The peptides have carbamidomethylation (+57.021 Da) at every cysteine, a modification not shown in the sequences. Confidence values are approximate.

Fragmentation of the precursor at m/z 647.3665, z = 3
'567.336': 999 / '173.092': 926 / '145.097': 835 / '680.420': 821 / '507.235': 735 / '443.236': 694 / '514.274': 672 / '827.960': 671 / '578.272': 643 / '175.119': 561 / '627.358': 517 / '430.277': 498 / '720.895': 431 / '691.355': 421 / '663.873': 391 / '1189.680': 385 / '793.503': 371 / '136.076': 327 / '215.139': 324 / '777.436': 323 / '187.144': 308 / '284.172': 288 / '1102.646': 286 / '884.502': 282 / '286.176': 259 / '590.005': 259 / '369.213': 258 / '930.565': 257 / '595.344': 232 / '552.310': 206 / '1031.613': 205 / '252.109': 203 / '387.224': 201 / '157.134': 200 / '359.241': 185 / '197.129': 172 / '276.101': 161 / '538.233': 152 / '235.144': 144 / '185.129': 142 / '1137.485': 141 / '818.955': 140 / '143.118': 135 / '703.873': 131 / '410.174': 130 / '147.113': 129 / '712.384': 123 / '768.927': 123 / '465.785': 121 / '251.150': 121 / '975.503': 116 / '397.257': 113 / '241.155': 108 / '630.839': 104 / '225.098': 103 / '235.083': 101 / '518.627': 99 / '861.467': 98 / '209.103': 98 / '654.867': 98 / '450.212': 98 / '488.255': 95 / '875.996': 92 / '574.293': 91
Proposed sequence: TAITLNHSATHLLHAALR
Conf.: 0.99
Mods: none
Calculated monoisotopic mass: 1939.0752 Da
Share of listed intensity explained: 69%
Measured neutral mass: 1939.078 Da
Identified fragments: 175.119 -> y1, 359.241 -> y3, 430.277 -> y4, 567.336 -> y5, 284.172 -> y5^2, 680.420 -> y6, 793.503 -> y7, 397.257 -> y7^2, 930.565 -> y8, 465.785 -> y8^2, 1031.613 -> y9, 1102.646 -> y10, 1189.680 -> y11, 595.344 -> y11^2, 663.873 -> y12^2, 720.895 -> y13^2, 777.436 -> y14^2, 827.960 -> y15^2, 552.310 -> y15^3, 884.502 -> y16^2, 590.005 -> y16^3, 173.092 -> b2, 286.176 -> b3, 387.224 -> b4, 574.293 -> b11^2, 630.839 -> b12^2, 654.867 -> y12-H2O^2, 712.384 -> y13-NH3^2, 768.927 -> y14-NH3^2, 818.955 -> y15-H2O^2, 875.996 -> y16-NH3^2, 369.213 -> b4-H2O, 145.097 -> a2, 157.134 -> int(AI-CO), 185.129 -> int(AI), 187.144 -> int(IT-CO), 197.129 -> int(IT-H2O), 209.103 -> int(HA), 215.139 -> int(IT), 225.098 -> int(HS), 251.150 -> int(HL), 252.109 -> int(NH)
Probably co-isolated: VYM[Oxidation]QPASEGTGIIAGGAM[Oxidation]R (3+), giving 410.174 -> b3, 450.212 -> y4, 507.235 -> y5, 538.233 -> b4, 578.272 -> y6, 691.355 -> y7, 861.467 -> y9, 1137.485 -> b11

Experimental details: This sample is of Aliivibrio salmonicida LFI1238 origin. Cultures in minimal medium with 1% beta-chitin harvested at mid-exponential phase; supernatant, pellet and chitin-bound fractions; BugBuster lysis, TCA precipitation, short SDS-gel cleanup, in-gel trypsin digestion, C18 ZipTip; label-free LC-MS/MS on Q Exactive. Conditions of this sample: strain: LFI1238; medium: minimal medium with 1% beta-chitin as sole carbon source; time: mid-exponential phase. Proteins were subjected to digestion with trypsin. Instrument and fragmentation method: Q Exactive, HCD.